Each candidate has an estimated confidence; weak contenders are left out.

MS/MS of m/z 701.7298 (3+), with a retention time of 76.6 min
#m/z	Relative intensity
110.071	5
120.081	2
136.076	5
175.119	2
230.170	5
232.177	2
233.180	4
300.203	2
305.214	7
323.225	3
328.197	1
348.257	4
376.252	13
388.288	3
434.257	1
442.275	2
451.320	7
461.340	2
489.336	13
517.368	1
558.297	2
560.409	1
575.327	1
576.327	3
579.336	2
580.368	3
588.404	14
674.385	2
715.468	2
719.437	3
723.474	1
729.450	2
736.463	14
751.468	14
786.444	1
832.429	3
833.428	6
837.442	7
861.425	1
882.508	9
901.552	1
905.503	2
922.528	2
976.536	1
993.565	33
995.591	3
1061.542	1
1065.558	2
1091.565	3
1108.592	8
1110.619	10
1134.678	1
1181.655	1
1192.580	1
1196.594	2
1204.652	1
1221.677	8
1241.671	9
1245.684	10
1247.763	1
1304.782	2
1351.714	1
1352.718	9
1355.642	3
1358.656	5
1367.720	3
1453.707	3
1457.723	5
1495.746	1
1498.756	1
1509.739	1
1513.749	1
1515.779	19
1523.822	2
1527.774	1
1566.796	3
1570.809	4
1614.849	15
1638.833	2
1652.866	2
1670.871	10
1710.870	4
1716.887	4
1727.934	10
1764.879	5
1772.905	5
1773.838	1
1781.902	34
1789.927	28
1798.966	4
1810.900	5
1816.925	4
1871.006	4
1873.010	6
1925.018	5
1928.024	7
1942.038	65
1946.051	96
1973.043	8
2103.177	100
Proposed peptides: {"(+304.21)-AIVYMIDAADREK(+304.21)": 0.99}
Mods: a TMTpro tag on the N-terminus and a TMTpro tag on K13 | Monoisotopic mass: 2102.1691 Da | Precursor error: -0.7 ppm | Cleavages seen: 11 of 12 | Protein match: ADP-ribosylation factor-like protein 8B (Arl8b, Q66HA6) | Position in protein: 91-103 | Organism: Rattus norvegicus
Annotation: {"y1": 451.320, "y2": 580.368, "y3": 736.463, "y5": 922.528, "y6": 993.565, "y7": 1108.592, "y8": 1221.677, "y9": 1352.718, "y10": 1515.779, "y11": 1614.849, "y12": 1727.934, "b1": 376.252, "b2": 489.336, "b3": 588.404, "b4": 751.468, "b5": 882.508, "b6": 995.591, "b7": 1110.619, "b8": 1181.655, "b10": 1367.720, "b11": 1523.822, "b12": 1652.866, "y3-NH3": 719.437, "y5-NH3": 905.503, "y6-NH3": 976.536, "y7-NH3": 1091.565, "y8-NH3": 1204.652, "y10-NH3": 1498.756, "a1": 348.257, "a2": 461.340, "a3": 560.409, "a4": 723.474, "precursor": 2103.177, "immonium Y": 136.076, "tag ion": 305.214}

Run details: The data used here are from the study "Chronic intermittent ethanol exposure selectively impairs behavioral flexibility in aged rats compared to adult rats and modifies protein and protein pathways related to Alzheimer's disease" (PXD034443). The analysed material came from Rattus norvegicus. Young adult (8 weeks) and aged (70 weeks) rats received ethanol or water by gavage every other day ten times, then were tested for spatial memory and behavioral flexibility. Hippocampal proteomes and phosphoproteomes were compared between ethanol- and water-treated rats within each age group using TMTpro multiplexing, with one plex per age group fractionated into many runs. Experimental condition: material: hippocampus; time: aged (70 weeks old at start); tmt mix: ethanol gavage and water gavage rats; fraction: 8. The enzyme used for digestion was trypsin. Analysis was carried out on Q Exactive HF.